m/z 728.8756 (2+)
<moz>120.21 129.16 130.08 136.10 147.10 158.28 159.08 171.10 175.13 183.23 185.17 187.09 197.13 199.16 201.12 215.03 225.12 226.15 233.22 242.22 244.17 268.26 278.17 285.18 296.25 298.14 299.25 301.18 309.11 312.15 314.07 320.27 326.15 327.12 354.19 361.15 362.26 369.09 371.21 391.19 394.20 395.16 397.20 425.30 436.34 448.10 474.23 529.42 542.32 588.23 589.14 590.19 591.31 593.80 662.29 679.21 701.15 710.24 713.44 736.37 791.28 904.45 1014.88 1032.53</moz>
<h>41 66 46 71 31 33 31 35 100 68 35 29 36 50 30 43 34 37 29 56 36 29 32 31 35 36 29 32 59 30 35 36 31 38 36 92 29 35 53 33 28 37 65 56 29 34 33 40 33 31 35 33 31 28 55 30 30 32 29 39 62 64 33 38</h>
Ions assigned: 159.08 -> imm W, 171.10 -> a2, 175.13 -> y1, 199.16 -> b2, 312.15 -> b3, 361.15 -> y2, 362.26 -> y2 M+1, 425.30 -> b4, 591.31 -> y4, 662.29 -> y5, 791.28 -> y6, 904.45 -> y7, 1032.53 -> y8
Peptide: [Ammonia-loss]-QSLIQLEATEWR, firm
Molecular formula: C65H101N17O21 | Error: +0.6 ppm | From protein: Phostensin (Ppp1r18, Q8BQ30) | Protein positions: 251-262 | Species: Mus musculus | Order not fixed by the main ion series: Q1-S2, T9-E10

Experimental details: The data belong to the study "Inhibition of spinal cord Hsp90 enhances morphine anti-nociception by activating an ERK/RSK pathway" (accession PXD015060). The biological material was derived from Mus musculus. Sample details: material: spinal cord lysate; extract: SDS-PAGE gel slice, in-gel trypsin digest. Instrument | Orbitrap Fusion Lumos. Fragment masses are of low resolution, good to about 0.5 m/z.